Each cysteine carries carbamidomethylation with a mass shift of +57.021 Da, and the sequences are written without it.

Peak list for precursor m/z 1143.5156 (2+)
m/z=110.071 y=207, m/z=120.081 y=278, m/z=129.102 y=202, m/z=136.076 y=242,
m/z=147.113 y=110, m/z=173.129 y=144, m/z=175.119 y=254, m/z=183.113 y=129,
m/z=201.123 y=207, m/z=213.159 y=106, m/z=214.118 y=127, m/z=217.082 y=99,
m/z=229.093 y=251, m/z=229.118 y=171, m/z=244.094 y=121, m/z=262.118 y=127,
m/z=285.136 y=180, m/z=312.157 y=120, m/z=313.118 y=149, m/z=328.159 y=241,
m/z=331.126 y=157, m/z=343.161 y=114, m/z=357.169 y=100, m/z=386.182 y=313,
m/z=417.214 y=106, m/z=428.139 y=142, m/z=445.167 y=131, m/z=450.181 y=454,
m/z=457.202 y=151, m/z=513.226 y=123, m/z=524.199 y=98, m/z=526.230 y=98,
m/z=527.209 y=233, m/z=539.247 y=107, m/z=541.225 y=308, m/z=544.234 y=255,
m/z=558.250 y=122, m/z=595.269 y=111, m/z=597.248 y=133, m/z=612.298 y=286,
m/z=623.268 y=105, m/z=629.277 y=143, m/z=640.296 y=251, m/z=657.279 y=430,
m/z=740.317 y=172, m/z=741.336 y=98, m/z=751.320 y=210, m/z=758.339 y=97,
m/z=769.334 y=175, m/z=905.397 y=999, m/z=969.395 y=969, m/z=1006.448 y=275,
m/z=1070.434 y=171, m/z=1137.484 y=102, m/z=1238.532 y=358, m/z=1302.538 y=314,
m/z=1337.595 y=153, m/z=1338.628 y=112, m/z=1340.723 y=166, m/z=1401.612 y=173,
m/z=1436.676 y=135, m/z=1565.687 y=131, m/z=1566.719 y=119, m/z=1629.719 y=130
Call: LSENNVEVVTMTPGSMFHM(+15.99)F
Estimated probability: 99%
Modifications: oxidation on M19
Chemical formula: C99H152N24O32S3
Precursor mass error: -0.0 ppm
Matched intensity: 63%
Bonds covered: 10 of 19
Cleavage: one end was not made by the enzyme
Fragment annotation:
  110.07 H immonium
  120.08 F immonium
  173.13 a2
  183.11 b2-H2O
  201.12 b2
  312.16 b3-H2O
  313.12 y2
  328.16 internal-NNV
  331.13 internal-SEN
  343.16 internal-NVE
  386.18 y3-CH4SO
  445.17 internal-SENN
  450.18 y3
  457.20 internal-ENNV
  541.23 b5-NH3
  558.25 b5
  597.25 y4
  640.30 b6-NH3
  657.28 internal-PGSMFH
  751.32 y6-CH4SO
  769.33 b7-NH3
  905.40 y8-CH4SO
  969.40 y8
  1006.45 y9-CH4SO
  1070.43 y9
  1137.48 y10-CH4SO
  1238.53 y11-CH4SO
  1302.54 y11
  1337.60 y12-CH4SO
  1401.61 y12
  1436.68 y13-CH4SO
  1629.72 y14

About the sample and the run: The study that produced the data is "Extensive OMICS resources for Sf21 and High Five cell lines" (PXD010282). The study covers Spodoptera frugiperda and Trichoplusia ni. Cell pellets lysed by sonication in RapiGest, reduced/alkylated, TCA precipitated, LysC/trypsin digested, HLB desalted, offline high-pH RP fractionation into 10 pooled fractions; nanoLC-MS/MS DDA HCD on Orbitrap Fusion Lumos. Sample conditions: strain: Sf21; material: cells; extract: tryptic peptides, high pH reversed-phase prefractionated; method: MaxQuant Andromeda peak list, HCD FTMS. The digest was prepared with trypsin. The peak lists were processed by MaxQuant, which moves fragments of known charge to their 1+ m/z.